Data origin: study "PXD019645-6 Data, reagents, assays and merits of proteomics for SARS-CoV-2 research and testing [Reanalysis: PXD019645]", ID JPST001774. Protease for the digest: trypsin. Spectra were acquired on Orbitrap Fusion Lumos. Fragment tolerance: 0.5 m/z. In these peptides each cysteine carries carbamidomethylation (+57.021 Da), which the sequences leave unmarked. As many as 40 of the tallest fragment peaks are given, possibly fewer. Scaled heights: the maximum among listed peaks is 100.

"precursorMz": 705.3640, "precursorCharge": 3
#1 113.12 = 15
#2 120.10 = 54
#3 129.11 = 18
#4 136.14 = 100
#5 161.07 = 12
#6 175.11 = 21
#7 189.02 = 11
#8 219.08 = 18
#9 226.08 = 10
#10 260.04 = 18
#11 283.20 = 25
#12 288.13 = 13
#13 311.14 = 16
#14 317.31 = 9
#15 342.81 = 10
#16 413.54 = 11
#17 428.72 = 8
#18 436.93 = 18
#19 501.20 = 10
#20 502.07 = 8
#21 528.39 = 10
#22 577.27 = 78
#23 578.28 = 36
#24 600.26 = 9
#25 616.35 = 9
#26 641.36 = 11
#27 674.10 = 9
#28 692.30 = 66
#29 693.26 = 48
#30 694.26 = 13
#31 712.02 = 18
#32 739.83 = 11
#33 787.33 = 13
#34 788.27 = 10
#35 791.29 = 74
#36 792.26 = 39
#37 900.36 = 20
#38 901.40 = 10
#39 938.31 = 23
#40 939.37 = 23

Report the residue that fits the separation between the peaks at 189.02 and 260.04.
Measured gap 71.02 versus residue mass 71.04: a match to alanine (A).

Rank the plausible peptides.
GMAIDKNGLIYFVDGTMIR - 99%

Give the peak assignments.
imm(F) (120.10), imm(Y) (136.14), a2 (161.07), y1 (175.11), b2 (189.02), b3 (260.04), y2 (288.13), y5 (577.27), y5+i (578.28), b6 (616.35), y6 (692.30), b13(2+) (712.02), b8 (787.33), y7 (791.29), y7+i (792.26), b9 (900.36), b9+i (901.40), y8 (938.31)

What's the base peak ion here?
Peak m/z 136.14 -> imm(Y): the immonium ion of tyrosine.

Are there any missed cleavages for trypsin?
The number of missed sites is 1: after K6.